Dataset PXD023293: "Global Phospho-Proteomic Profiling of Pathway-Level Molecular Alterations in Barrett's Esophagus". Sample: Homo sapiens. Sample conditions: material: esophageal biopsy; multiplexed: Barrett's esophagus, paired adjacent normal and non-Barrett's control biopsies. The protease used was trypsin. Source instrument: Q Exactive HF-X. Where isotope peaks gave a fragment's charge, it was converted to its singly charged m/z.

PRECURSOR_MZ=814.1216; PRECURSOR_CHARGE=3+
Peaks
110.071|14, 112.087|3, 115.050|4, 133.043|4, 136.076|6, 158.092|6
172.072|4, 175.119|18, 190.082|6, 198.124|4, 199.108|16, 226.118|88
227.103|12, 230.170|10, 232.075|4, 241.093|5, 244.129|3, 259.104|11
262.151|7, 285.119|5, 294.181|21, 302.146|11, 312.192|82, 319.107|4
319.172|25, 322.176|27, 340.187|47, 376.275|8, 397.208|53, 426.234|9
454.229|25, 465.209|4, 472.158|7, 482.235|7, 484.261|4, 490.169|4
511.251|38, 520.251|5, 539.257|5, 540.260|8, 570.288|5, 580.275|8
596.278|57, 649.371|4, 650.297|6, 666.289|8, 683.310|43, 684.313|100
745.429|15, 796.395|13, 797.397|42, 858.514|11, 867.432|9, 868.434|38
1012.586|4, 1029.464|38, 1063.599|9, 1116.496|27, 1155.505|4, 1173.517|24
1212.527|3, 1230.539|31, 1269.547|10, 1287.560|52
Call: (tmt)-TITAEIPGHLDPGFLASDK(tmt) - tentative, 60%; alternatively (tmt)-PRQEASSK(tmt)PVPAPGGGGFSR - doubtful, 5%; alternatively other - doubtful, 35%
Precursor neutral mass: 2439.343 Da
Assignments, assuming the first: 110.071 -> immonium H, 230.170 -> cleaved tag, 376.275 -> y1, 649.371 -> y4, 745.429 -> b5, 858.514 -> b6, 1012.586 -> b8, 1063.599 -> y8